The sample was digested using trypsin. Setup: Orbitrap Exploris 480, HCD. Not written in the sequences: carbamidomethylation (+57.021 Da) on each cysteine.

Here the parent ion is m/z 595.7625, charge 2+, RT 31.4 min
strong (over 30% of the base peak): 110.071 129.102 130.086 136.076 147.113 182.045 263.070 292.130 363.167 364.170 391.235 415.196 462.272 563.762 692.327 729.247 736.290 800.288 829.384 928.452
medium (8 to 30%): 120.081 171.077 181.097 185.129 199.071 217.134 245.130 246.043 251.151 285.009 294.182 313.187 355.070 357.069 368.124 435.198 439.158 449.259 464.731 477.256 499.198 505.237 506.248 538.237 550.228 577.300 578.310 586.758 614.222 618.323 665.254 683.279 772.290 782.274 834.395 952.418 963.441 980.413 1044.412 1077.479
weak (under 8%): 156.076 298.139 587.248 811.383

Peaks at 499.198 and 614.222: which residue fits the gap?
Peak-to-peak difference 115.024; matches aspartate (D), residue mass 115.027.

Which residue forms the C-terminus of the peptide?
Lysine, symbol K.

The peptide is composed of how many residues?
Its length is 10 residues.

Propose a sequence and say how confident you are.
1. DM[Oxidation]VHDDAPFK | 99%

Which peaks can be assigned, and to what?
- y1, 147.113
- y2, 294.182
- y3, 391.235
- y4, 462.272
- y5, 577.300
- y6, 692.327
- y7, 829.384
- y7^2+, 415.196
- y8, 928.452
- y8^2+, 464.731
- b2, 263.070
- b4, 499.198
- b5, 614.222
- b6, 729.247
- b7, 800.288
- b9, 1044.412
- y1-H2O, 129.102
- y1-NH3, 130.086
- b2-CH4SO, 199.071
- b3-CH4SO, 298.139
- b4-CH4SO, 435.198
- b5-CH4SO, 550.228
- b6-CH4SO, 665.254
- b7-CH4SO, 736.290
- b7-H2O, 782.274
- b9-CH4SO, 980.413
- a7, 772.290
- p-CH4SO^2+, 563.762
- p-H2O^2+, 586.758
- p-NH3^2+, 587.248
- internal-PF-CO, 217.134
- internal-PF, 245.130
- internal-HDDA, 439.158
- imm H, 110.071
- imm F, 120.081

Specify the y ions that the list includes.
y1, y2, y3, y4, y5, y6, y7 and y8.